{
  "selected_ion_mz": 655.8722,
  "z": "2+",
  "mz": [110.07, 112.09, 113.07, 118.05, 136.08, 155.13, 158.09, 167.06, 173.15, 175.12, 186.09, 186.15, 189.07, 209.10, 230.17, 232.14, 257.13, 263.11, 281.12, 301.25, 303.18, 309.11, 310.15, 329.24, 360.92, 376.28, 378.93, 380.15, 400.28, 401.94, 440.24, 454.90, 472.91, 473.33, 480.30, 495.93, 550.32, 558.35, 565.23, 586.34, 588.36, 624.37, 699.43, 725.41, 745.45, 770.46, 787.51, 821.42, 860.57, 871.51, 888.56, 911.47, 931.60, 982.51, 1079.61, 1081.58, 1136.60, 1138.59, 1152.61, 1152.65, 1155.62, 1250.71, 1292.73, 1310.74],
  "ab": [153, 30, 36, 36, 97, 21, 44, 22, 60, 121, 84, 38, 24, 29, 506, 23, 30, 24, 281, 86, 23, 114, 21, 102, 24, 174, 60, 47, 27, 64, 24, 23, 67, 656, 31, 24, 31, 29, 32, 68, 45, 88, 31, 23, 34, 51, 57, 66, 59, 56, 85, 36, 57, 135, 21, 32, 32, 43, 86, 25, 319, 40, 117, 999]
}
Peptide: [TMT6plex]-VAGELATHAGR, 99%
Molecular formula: C53[13C]4H96N17[15N]O17
Mass error: -0.5 ppm
Matched intensity: 44%
Bond coverage: 9 of 10
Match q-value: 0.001
Species: Cupriavidus necator
Precursor neutral mass: 1309.730 Da
Peak identities: 110.07 (imm. H); 112.09 (imm. R-NH3); 158.09 (y1-NH3); 175.12 (y1); 230.17 (whole tag); 232.14 (y2); 301.25 (a1); 303.18 (y3); 329.24 (b1); 400.28 (b2); 440.24 (y4); 558.35 (a4); 586.34 (b4); 699.43 (b5); 725.41 (y7); 770.46 (b6); 871.51 (b7); 911.47 (y9); 982.51 (y10); 1079.61 (b9); 1310.74 (precursor)

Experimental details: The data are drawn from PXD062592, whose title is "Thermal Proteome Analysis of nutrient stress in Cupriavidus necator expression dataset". organism=Cupriavidus necator H16. Sample details: strain: H16; material: cells. Digested with trypsin. MS/MS acquired on Q Exactive. Charge deconvolution was applied to those fragments whose charge was readable.